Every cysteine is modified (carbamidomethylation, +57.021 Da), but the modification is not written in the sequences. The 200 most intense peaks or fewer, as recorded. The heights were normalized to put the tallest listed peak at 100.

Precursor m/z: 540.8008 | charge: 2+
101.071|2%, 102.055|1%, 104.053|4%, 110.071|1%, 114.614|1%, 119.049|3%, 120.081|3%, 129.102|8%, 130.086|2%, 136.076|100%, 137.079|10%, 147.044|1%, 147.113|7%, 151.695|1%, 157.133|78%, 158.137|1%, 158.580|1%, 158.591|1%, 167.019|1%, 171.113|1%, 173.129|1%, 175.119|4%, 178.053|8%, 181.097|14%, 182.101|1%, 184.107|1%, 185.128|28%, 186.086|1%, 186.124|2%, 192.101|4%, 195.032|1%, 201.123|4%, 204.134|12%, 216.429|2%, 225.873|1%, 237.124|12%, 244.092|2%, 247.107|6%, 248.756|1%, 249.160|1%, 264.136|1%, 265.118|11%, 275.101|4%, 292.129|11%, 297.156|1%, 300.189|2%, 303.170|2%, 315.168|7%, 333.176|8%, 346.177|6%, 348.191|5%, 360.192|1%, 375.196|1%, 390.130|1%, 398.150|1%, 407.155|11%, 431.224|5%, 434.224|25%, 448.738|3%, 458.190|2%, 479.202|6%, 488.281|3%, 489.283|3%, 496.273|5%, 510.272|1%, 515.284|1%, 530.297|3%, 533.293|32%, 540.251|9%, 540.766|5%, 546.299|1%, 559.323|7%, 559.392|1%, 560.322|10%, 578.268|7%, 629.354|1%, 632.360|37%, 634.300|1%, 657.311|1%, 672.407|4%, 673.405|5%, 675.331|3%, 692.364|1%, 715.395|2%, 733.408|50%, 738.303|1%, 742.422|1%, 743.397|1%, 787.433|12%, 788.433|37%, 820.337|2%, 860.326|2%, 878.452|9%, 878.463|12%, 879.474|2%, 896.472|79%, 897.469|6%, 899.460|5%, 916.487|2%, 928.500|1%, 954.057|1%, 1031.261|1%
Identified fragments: 102.055 [imm E], 129.102 [y(1)-H2O], 130.086 [y(1)-NH3], 136.076 [imm Y], 137.079 [imm Y M+1], 147.113 [y(1)], 157.133 [a(2)], 158.137 [a(2) M+1], 173.129 [internal TV-CO], 185.128 [b(2)], 186.124 [y(2)-H2O], 201.123 [internal TV], 204.134 [y(2)], 237.124 [internal YT-CO], 247.107 [internal YT-H2O], 265.118 [internal YT], 300.189 [internal TVV], 315.168 [y(3)-H2O], 333.176 [y(3)], 348.191 [b(3)], 431.224 [b(4)-H2O], 434.224 [y(4)], 448.738 [y(8)++], 496.273 [y(9)-H2O++], 515.284 [y(5)-H2O], 530.297 [b(5)-H2O], 533.293 [y(5)], 632.360 [y(6)], 715.395 [y(7)-H2O], 733.408 [y(7)], 878.463 [y(8)-H2O], 879.474 [y(8)-H2O M+1], 896.472 [y(8)], 897.469 [y(8) M+1]
Shortlist:
1) ALYTVVTEGK (0.99)
Modified residues: none | Formula: C49H81N11O16 | Calculated monoisotopic mass: 1079.5863 Da | Precursor mass error: +0.7 ppm | Explained intensity: 70% | Source protein: dTDP-glucose 4,6-dehydratase 1 (rfbB, P37759) | Organism: Escherichia coli | Observed mass: 1079.587 Da

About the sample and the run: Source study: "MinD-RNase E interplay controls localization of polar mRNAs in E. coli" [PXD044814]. The analysed material came from Escherichia coli. Sample conditions: strain: chi1488 (minicell-producing); material: minicells (cell poles); extract: anti-GFP pull-down of MS2-GFP-bound RNA, on-bead tryptic digest. The digesting enzyme was trypsin. Spectra from Q Exactive Plus. These are deconvoluted peaks, so an ion of higher charge, the precursor included, can appear at its 1+ m/z.